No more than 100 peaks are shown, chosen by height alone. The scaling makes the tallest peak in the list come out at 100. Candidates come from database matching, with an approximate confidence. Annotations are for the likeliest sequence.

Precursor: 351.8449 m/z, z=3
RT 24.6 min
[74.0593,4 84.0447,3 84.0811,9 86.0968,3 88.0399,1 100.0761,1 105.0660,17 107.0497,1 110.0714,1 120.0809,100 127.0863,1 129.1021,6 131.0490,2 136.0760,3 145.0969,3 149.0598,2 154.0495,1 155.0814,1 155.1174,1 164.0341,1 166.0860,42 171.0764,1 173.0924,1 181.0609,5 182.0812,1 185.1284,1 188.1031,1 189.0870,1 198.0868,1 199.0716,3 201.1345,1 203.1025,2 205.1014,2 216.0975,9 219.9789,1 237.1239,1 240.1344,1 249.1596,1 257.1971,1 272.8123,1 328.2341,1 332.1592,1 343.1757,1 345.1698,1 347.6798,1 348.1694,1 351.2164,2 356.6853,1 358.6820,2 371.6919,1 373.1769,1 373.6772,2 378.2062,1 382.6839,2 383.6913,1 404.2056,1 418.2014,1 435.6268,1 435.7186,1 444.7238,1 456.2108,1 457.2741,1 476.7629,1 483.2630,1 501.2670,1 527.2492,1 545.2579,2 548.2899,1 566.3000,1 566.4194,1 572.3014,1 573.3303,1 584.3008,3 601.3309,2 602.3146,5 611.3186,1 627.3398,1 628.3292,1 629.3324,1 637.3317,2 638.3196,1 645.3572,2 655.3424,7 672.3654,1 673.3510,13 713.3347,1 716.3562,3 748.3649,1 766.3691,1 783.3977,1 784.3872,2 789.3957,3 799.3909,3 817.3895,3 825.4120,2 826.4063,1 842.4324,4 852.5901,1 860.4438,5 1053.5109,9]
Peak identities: [(166.0860, "y1"), (237.1239, "y2"), (216.0975, "b2"), (601.3309, "b5"), (716.3562, "b6"), (358.6820, "b6^2+"), (444.7238, "b8^2+"), (198.0868, "b2-H2O"), (199.0716, "b2-NH3"), (584.3008, "b5-NH3"), (799.3909, "b7-H2O"), (435.7186, "b8-H2O^2+"), (188.1031, "a2"), (573.3303, "a5"), (145.0969, "internal-TA-CO"), (155.0814, "internal-TA-H2O"), (173.0924, "internal-TA"), (257.1971, "internal-KK"), (501.2670, "internal-KKED"), (74.0593, "imm(T)"), (84.0447, "imm(E-H2O)"), (84.0811, "imm(K-NH3)"), (88.0399, "imm(D)"), (120.0809, "imm(F)")]
Best candidate: SQKKEDTAF, probability 99%
Chemical formula: C45H72N12O17
Calculated monoisotopic mass: 1052.5138 Da
Explained intensity: 57%
Bond coverage: 5 of 8
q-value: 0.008
Protein's organism: Homo sapiens
Neutral mass: 1052.513 Da
Residues the ladder does not order: S1-Q2, K3-E5

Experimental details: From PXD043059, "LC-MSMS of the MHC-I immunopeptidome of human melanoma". The sample material stems from Homo sapiens. Recorded for this sample: extract: MHC class I immunoprecipitated peptides. Peptides analyzed as is, no protease digest. Source instrument: orbitrap.